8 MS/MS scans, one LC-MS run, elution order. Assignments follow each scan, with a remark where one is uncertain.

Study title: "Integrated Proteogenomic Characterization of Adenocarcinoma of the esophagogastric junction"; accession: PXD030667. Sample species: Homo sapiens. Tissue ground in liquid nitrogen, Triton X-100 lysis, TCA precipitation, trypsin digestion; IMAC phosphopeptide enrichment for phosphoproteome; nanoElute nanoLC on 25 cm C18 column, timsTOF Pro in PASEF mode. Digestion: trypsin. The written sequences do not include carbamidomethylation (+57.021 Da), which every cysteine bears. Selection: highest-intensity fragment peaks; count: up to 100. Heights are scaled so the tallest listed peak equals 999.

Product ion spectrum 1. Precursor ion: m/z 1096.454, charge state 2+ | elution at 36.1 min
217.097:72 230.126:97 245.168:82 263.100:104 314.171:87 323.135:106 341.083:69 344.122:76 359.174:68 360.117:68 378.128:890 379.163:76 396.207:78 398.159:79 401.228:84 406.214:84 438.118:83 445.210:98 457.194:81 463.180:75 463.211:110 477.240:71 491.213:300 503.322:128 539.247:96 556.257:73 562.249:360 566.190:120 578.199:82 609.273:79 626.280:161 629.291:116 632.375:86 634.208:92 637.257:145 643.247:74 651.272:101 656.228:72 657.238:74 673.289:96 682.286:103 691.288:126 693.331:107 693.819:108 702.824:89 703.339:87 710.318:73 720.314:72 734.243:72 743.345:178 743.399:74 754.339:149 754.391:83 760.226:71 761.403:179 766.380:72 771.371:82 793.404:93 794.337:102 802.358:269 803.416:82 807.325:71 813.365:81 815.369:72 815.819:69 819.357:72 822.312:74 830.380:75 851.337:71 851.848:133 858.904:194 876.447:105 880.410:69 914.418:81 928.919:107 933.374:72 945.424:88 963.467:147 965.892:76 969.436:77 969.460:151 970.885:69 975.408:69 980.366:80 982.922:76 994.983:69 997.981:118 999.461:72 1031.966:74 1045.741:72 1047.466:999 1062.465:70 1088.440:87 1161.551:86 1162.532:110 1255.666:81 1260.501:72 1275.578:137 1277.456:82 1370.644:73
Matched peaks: 263.100 [b2] | 314.171 [internal-IAE] | 360.117 [b3-H2O] | 378.128 [b3] | 491.213 [b4] | 503.322 [y4] | 562.249 [b5] | 632.375 [y5] | 673.289 [b6-H2O] | 691.288 [b6] | 743.399 [y6-H2O] | 761.403 [y6] | 802.358 [y14-H3PO4(2+)] | 807.325 [y13-NH3(2+)] | 815.819 [y13(2+)] | 819.357 [b7] | 851.337 [y14(2+)] | 858.904 [y15-H3PO4(2+)] | 876.447 [y7] | 933.374 [b8] | 963.467 [y8] | 1047.466 [parent-H3PO4(2+)] | 1161.551 [y10-H3PO4] | 1275.578 [y11-H3PO4]
Best candidate: DFDIAEQNES(+79.97)SDEESLRK
Confidence in the match: almost certain, 98%

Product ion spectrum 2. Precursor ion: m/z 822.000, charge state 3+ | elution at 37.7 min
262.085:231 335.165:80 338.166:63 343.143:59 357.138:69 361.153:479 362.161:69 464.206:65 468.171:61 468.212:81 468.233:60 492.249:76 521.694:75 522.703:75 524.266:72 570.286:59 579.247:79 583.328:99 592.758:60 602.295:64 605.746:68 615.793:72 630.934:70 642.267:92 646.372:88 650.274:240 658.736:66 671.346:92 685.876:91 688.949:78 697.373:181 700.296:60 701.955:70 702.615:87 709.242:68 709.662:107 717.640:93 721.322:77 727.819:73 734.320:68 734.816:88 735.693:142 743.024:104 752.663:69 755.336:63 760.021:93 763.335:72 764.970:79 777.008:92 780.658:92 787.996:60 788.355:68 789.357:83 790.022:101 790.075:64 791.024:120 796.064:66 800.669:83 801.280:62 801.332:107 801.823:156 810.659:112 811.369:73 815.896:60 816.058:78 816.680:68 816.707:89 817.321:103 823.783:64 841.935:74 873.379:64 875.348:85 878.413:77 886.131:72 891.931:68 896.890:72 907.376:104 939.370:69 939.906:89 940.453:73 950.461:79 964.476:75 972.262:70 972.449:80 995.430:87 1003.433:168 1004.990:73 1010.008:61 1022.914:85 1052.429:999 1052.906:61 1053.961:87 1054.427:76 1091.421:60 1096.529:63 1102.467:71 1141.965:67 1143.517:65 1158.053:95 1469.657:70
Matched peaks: 262.085 [b2] | 343.143 [b3-H2O] | 361.153 [b3] | 701.955 [y17(3+)] | 755.336 [b7-CH4SO] | 789.357 [parent-H3PO4(3+)] | 801.332 [b7-H2O] | 939.370 [y15(2+)] | 1003.433 [y17-H3PO4(2+)] | 1052.429 [y17(2+)]
Best candidate: M(+15.99)NVPETMNEVLDM(+15.99)S(+79.97)DDEVRK
Confidence in the match: less likely, 35%
Other contenders: M(+15.99)NVPET(+79.97)MNEVLDM(+15.99)SDDEVRK [less likely, 25%]; other [about even, 40%]
Too few site-determining ions to place the modification firmly.

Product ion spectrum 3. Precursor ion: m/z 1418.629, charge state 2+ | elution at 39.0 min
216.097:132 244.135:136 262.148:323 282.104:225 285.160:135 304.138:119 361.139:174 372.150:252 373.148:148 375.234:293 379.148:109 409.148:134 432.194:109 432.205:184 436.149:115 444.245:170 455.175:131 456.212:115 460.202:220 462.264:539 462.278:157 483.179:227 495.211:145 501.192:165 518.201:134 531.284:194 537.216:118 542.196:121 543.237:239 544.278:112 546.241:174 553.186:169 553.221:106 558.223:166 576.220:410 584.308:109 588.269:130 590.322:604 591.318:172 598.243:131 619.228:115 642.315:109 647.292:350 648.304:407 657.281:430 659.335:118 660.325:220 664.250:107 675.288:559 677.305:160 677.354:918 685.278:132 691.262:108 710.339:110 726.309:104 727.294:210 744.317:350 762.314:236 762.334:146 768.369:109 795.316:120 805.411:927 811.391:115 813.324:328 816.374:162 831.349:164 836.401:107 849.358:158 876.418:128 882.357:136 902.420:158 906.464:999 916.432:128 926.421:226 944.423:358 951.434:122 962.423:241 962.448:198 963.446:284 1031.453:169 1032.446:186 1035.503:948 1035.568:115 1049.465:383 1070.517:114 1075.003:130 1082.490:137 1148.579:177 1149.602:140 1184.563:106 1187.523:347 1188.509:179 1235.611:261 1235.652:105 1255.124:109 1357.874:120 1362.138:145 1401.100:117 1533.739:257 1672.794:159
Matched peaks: 216.097 [b2] | 244.135 [y2-H2O] | 262.148 [y2] | 372.150 [b4-H2O] | 375.234 [y3] | 444.245 [y4-H2O] | 462.264 [y4] | 501.192 [b5-H2O] | 558.223 [b6-H2O] | 576.220 [b6] | 590.322 [y5] | 647.292 [a7] | 657.281 [b7-H2O] | 659.335 [y6-H2O] | 660.325 [y6-NH3] | 675.288 [b7] | 677.354 [y6] | 710.339 [y13-NH3(2+)] | 744.317 [b8-H2O] | 762.334 [b8] | 805.411 [y7] | 831.349 [b9-H2O] | 849.358 [b9] | 906.464 [y8] | 944.423 [b10-H2O] | 962.448 [b10] | 1031.453 [b11-H2O] | 1032.446 [b11-NH3] | 1035.503 [y9] | 1049.465 [b11] | 1148.579 [y10] | 1235.611 [y11] | 1533.739 [y14]
Best candidate: SQSSEGVSSLSSS(+79.97)PSNSLETQSQSLSR
Confidence in the match: about even, 60%
Other contenders: SQSSEGVSSLS(+79.97)SSPSNSLETQSQSLSR [less likely, 20%]; SQSSEGVSSLSS(+79.97)SPSNSLETQSQSLSR [less likely, 15%]
Too few site-determining ions to place the modification firmly.

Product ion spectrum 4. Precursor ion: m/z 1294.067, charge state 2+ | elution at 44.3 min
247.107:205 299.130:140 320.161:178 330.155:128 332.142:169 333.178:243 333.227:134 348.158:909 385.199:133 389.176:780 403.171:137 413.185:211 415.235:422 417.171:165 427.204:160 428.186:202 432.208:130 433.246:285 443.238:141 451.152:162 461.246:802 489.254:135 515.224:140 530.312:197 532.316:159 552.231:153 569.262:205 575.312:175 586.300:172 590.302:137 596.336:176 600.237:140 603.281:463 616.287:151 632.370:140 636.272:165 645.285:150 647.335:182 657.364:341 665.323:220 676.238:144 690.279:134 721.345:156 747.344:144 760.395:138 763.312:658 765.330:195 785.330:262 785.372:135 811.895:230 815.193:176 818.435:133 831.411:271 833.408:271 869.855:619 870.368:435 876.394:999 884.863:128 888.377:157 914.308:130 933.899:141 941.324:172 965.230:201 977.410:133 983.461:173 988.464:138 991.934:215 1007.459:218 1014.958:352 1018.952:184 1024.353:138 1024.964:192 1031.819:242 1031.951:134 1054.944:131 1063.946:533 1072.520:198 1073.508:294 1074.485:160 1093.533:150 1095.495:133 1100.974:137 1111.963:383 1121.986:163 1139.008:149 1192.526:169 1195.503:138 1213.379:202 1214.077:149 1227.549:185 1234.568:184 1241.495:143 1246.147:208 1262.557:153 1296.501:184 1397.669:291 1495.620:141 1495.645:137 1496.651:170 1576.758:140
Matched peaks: 247.107 [b2] | 320.161 [a3] | 348.158 [b3] | 413.185 [internal-PM(+15.99)PA] | 433.246 [a4] | 443.238 [b4-H2O] | 461.246 [b4] | 515.224 [y5-NH3] | 603.281 [y6] | 690.279 [y13-H2O(2+)] | 721.345 [b6] | 763.312 [y7] | 831.411 [b7-H2O] | 869.855 [y16(2+)] | 876.394 [y8] | 933.899 [y17(2+)] | 1014.958 [y19-H3PO4(2+)] | 1031.951 [y19-CH4SO(2+)] | 1054.944 [y19-H2O(2+)] | 1063.946 [y19(2+)] | 1072.520 [y10] | 1111.963 [y20-NH3(2+)]
Best candidate: VM(+15.99)TIPYQPM(+15.99)PASS(+79.97)PVICAGGQDR
Confidence in the match: more likely than not, 75%
Other contenders: VM(+15.99)TIPYQPM(+15.99)PAS(+79.97)SPVICAGGQDR [less likely, 15%]
Too few site-determining ions to place the modification firmly.

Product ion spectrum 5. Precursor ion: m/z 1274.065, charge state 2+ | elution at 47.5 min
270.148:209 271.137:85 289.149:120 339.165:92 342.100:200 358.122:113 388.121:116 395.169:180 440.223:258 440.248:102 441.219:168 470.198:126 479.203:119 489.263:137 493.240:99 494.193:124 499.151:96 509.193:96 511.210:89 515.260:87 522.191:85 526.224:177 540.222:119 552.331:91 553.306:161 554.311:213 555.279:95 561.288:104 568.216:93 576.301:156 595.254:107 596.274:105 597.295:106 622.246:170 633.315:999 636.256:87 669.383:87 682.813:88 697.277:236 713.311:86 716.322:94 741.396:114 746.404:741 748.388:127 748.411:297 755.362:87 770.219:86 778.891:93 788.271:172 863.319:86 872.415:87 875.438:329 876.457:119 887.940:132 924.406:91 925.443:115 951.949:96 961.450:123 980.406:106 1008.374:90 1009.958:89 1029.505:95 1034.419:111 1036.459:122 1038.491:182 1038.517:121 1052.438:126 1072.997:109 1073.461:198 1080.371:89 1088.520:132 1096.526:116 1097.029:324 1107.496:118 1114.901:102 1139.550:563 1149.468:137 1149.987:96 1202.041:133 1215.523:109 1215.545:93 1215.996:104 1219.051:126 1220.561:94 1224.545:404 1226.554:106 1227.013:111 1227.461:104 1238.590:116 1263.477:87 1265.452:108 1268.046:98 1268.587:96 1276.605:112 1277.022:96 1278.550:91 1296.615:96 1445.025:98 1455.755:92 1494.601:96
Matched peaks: 489.263 [y4] | 511.210 [b5-H2O] | 576.301 [y5] | 633.315 [y6] | 697.277 [b7-NH3] | 746.404 [y7] | 875.438 [y8] | 1009.958 [y18(2+)] | 1038.517 [y9] | 1096.526 [y21-H3PO4(2+)] | 1139.550 [y10] | 1263.477 [b12-NH3]
Best candidate: QEPSSQGSQS(+79.97)ALQTYELGSENVK
Confidence in the match: about even, 55%
Other contenders: QEPSSQGS(+79.97)QSALQTYELGSENVK [less likely, 30%]; other [less likely, 15%]
Too few site-determining ions to place the modification firmly.

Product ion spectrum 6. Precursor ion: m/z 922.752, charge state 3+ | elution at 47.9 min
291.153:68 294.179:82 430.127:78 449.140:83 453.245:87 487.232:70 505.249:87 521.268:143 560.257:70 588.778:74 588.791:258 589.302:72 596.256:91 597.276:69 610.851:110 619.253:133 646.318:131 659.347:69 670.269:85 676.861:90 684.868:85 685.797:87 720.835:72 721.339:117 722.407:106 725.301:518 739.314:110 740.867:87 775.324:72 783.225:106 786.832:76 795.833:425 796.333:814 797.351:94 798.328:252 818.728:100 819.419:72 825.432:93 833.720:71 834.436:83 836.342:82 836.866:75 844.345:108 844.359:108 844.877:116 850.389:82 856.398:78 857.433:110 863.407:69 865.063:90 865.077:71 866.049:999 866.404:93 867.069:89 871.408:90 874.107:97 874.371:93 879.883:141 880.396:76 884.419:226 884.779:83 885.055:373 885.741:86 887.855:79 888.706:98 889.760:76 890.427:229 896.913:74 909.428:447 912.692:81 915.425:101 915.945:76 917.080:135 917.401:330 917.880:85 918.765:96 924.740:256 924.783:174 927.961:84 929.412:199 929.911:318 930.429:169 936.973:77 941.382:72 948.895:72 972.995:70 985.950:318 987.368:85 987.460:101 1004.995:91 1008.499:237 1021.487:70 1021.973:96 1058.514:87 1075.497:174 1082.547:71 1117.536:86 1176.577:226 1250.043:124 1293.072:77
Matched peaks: 449.140 [internal-PPSS(+79.97)] | 521.268 [b6-H3PO4] | 588.791 [y10(2+)] | 596.256 [y4] | 619.253 [b6] | 725.301 [y5] | 786.832 [b15-H2O(2+)] | 795.833 [b15(2+)] | 796.333 [y6] | 844.359 [b16(2+)] | 866.049 [y23(3+)] | 874.371 [b9] | 879.883 [b17(2+)] | 885.055 [y24(3+)] | 909.428 [y7] | 917.080 [parent-NH3(3+)] | 929.412 [b18(2+)] | 929.911 [b18(2+) isotope] | 936.973 [b19-H3PO4(2+)] | 985.950 [b19(2+)] | 1008.499 [y8] | 1021.487 [b20(2+)] | 1176.577 [y10] | 1250.043 [y22(2+)]
Best candidate: IGPPSS(+79.97)PSATDKEENPAVLAENCFR
Confidence in the match: more likely than not, 65%
Other contenders: IGPPS(+79.97)SPSATDKEENPAVLAENCFR [less likely, 10%]; IGPPSSPS(+79.97)ATDKEENPAVLAENCFR [less likely, 5%]; other [less likely, 20%]
Too few site-determining ions to place the modification firmly.

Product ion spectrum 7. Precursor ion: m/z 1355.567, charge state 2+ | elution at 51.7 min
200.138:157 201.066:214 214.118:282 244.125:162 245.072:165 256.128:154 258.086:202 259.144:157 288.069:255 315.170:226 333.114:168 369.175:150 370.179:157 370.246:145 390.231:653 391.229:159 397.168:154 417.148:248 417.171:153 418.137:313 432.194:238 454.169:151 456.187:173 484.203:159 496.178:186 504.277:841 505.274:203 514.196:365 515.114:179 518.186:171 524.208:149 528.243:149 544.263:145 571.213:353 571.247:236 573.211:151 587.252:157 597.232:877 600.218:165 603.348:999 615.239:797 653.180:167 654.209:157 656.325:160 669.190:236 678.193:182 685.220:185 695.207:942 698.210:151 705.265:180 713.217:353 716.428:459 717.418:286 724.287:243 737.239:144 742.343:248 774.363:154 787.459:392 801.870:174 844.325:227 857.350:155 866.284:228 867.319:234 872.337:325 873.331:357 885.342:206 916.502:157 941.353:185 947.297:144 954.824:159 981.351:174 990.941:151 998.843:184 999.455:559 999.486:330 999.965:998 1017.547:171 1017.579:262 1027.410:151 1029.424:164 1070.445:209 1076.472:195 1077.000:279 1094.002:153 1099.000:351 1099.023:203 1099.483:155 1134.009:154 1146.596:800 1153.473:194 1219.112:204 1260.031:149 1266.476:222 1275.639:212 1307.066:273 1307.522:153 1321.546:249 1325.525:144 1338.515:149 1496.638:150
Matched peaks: 200.138 [y2-H2O] | 201.066 [b2-H2O] | 390.231 [y4] | 417.148 [b4-H3PO4] | 456.187 [internal-PTPC] | 504.277 [y5] | 514.196 [b5-H3PO4] | 515.114 [b4] | 603.348 [y6] | 615.239 [b6-H3PO4] | 685.220 [a6] | 695.207 [b6-H2O] | 713.217 [b6] | 716.428 [y7] | 787.459 [y8] | 872.337 [b8-H3PO4] | 916.502 [y9] | 990.941 [y19-NH3(2+)] | 999.455 [y19(2+)] | 999.965 [y19(2+) isotope] | 1017.547 [y10] | 1146.596 [y11] | 1275.639 [y12]
Best candidate: MSES(+79.97)PTPCSGSSFEETEALVNTAAK
Confidence in the match: more likely than not, 65%
Other contenders: MS(+79.97)ESPTPCSGSSFEETEALVNTAAK [less likely, 35%]
Too few site-determining ions to place the modification firmly.

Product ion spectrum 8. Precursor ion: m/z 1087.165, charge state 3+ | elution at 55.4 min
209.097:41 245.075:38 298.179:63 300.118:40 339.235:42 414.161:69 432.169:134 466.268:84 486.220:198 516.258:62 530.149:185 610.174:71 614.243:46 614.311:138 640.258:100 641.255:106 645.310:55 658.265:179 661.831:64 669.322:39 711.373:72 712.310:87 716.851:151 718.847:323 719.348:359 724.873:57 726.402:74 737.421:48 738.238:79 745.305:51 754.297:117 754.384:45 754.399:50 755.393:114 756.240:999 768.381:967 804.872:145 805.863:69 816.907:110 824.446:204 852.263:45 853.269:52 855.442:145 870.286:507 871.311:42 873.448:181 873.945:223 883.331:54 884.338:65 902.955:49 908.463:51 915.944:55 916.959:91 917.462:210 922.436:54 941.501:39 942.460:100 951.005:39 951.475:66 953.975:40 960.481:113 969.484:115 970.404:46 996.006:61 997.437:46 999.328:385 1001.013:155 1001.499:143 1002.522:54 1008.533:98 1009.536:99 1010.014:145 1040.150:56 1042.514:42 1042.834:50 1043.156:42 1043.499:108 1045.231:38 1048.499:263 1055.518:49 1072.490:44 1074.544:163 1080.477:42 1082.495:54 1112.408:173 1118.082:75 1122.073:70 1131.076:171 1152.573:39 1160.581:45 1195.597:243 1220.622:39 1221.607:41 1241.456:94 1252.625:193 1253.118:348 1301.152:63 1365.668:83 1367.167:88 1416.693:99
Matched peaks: 245.075 [y2-NH3] | 300.118 [internal-PSD] | 432.169 [y4-H3PO4] | 486.220 [b5] | 530.149 [y4] | 610.174 [internal-PETS(+79.97)D] | 614.311 [b6] | 658.265 [y6-H3PO4] | 711.373 [b7] | 718.847 [b14(2+)] | 719.348 [b14(2+) isotope] | 738.238 [y6-H2O] | 756.240 [y6] | 768.381 [b15(2+)] | 816.907 [b16(2+)] | 824.446 [b8] | 852.263 [y7-H2O] | 853.269 [y7-NH3] | 870.286 [y7] | 873.448 [b17(2+)] | 873.945 [b17(2+) isotope] | 908.463 [b18-NH3(2+)] | 916.959 [b18(2+)] | 951.475 [b19-H2O(2+)] | 960.481 [b19(2+)] | 999.328 [y8] | 1001.013 [b20-H2O(2+)] | 1001.499 [b20-NH3(2+)] | 1008.533 [b10] | 1009.536 [b10 isotope] | 1010.014 [b20(2+)] | 1074.544 [b21(2+)] | 1112.408 [y9] | 1122.073 [b22-H2O(2+)] | 1131.076 [b22(2+)] | 1195.597 [b23(2+)] | 1220.622 [b12] | 1241.456 [y10] | 1252.625 [b24(2+)] | 1253.118 [b24(2+) isotope] | 1301.152 [b25(2+)] | 1365.668 [b26(2+)]
Best candidate: SPSDVKPLPSPDTDVPLSSVEIENPETS(+79.97)DQ
Confidence in the match: about even, 60%
Other contenders: SPSDVKPLPSPDTDVPLSSVEIENPET(+79.97)SDQ [about even, 40%]
Too few site-determining ions to place the modification firmly.